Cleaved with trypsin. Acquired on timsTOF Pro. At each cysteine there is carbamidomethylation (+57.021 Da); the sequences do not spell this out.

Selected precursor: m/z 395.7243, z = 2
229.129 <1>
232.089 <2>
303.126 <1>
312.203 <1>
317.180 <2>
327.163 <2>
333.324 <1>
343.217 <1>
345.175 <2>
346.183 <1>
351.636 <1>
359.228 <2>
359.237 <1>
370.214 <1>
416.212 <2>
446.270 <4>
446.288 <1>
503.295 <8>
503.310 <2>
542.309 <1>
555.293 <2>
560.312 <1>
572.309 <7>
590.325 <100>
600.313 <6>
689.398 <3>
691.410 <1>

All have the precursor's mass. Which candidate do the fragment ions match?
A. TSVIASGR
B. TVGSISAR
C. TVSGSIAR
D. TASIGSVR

C, TVSGSIAR.

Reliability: almost certain
Assigned peaks: 229.129 = y2-NH3, 317.180 = a4, 327.163 = b4-H2O, 345.175 = b4, 359.237 = y3, 446.270 = y4, 503.295 = y5, 572.309 = y6-H2O, 590.325 = y6, 689.398 = y7